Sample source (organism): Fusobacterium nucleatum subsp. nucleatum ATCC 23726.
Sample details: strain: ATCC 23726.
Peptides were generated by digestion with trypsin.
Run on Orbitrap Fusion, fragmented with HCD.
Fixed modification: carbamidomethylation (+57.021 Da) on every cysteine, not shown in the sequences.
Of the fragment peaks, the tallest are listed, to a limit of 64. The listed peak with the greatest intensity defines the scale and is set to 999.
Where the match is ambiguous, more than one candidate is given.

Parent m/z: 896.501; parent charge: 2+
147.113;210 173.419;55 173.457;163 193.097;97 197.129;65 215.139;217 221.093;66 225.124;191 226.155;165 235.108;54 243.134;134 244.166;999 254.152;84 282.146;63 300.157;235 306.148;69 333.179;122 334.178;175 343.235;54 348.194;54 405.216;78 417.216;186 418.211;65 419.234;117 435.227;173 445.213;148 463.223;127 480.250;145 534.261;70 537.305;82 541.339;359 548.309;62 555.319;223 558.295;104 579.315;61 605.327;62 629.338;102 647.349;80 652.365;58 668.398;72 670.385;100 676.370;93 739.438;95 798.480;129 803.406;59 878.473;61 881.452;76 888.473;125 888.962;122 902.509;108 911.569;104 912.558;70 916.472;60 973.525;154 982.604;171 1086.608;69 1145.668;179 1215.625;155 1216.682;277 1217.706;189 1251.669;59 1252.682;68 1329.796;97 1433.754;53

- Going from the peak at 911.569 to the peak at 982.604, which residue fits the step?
  A difference of 71.035 is observed; it matches alanine (A), residue mass 71.037.

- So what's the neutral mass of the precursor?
  1790.987 Da, obtained as 2 × (m/z − 1.00728).

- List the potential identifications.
  ELGYLAYAIKEPTVPK, 99%

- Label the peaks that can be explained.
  {"147.113": "y1", "244.166": "y2", "343.235": "y3", "541.339": "y5", "670.385": "y6", "798.480": "y7", "911.569": "y8", "982.604": "y9", "1145.668": "y10", "1216.682": "y11", "1329.796": "y12", "243.134": "b2", "300.157": "b3", "463.223": "b4", "647.349": "b6", "881.452": "b8", "1251.669": "b11", "226.155": "y2-H2O", "652.365": "y6-H2O", "225.124": "b2-H2O", "282.146": "b3-H2O", "445.213": "b4-H2O", "558.295": "b5-H2O", "629.338": "b6-H2O", "215.139": "a2", "435.227": "a4", "193.097": "internal-GY-CO", "197.129": "internal-VP", "221.093": "internal-GY", "235.108": "internal-AY", "306.148": "internal-AYA", "334.178": "internal-LGY", "348.194": "internal-YLA", "405.216": "internal-GYLA", "419.234": "internal-LAYA", "1252.682": "b11 iso1"}

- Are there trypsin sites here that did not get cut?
  Yes, 1: after K10.